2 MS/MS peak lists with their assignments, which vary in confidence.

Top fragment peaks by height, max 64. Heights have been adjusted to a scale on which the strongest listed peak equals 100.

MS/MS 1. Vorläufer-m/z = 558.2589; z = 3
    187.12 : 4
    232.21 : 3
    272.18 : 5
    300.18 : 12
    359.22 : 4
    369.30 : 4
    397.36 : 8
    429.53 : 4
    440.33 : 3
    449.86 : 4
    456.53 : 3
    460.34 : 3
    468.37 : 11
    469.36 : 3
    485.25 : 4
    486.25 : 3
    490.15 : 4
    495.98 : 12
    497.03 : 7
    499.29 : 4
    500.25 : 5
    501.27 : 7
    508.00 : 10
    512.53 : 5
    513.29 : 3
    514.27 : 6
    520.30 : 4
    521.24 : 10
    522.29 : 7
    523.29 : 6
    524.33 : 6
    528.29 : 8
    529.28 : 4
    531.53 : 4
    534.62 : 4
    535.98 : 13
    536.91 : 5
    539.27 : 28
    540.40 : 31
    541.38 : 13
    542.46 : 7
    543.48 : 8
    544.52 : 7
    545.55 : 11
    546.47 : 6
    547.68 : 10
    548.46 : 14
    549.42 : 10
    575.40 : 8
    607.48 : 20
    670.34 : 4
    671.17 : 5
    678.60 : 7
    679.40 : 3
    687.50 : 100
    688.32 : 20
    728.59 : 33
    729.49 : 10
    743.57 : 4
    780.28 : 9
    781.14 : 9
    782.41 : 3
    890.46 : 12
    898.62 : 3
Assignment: GEEIYSM(+15.99)DEGIRTR selected as M+1 (outside chance, 25%); alternatively other (favoured, 75%)
What each peak is: 540.40 is y9^2; 539.27 is y13^3; 535.98 is b9^2; 495.98 is y12^3; 545.55 is y4; 187.12 is b2; 743.57 is y12^2

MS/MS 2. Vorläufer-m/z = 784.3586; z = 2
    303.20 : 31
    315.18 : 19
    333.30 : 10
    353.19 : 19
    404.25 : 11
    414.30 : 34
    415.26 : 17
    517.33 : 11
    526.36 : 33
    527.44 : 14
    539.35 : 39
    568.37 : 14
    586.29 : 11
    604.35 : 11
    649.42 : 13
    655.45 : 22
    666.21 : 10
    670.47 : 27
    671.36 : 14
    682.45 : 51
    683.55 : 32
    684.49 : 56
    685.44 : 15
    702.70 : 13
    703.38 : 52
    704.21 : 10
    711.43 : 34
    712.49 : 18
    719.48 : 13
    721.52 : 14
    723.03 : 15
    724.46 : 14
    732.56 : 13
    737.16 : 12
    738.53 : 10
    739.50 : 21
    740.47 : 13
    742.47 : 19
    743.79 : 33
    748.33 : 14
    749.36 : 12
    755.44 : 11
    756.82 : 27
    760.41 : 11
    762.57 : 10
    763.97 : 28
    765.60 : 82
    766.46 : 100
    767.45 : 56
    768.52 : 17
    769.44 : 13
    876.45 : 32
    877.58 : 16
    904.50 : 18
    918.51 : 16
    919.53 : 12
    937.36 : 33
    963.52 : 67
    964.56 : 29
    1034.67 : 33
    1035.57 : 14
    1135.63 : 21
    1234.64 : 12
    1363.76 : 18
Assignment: AEGSSTASSGSQLAEGK selected as M+1 (probable, 90%)
PTMs: none; Calculated mass: 1565.7169 Da; Bond coverage: 11 of 16; Protein's organism: Homo sapiens; Residues the ladder does not order: E2-G3, S9-G10, S11-Q12, G16-K17
What each peak is: 963.52 is y10; 414.30 is b5-H2O; 1034.67 is y11; 876.45 is y9; 964.56 is y10 13C; 655.45 is y14^2; 1135.63 is y12; 315.18 is y3-H2O; 904.50 is b11-H2O; 1363.76 is b15; 877.58 is y9 13C; 1035.57 is y11 13C; 568.37 is y12^2; 748.33 is y16^2; 732.56 is y7; 1234.64 is b14; 517.33 is y5; 760.41 is b9-H2O; 586.29 is b7-H2O; 404.25 is y4; 604.35 is b7; 333.30 is y3

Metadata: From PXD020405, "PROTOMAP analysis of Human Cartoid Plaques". Taxonomy: Homo sapiens. 100 µg protein extract separated on 10% SDS-PAGE; each lane cut into 22 bands, in-gel trypsin digestion; label-free LC-MS/MS on LTQ or LTQ Orbitrap Velos. Experimental condition: material: carotid atherosclerotic plaque tissue; clinical group: carotid atherosclerosis; method: SDS-PAGE in-gel tryptic digest, label-free LC-MS/MS; fraction: gel band 4. Peptides were generated by digestion with trypsin. Ion dissociation was performed by CID. Expect fragment mass errors of up to 0.5 m/z.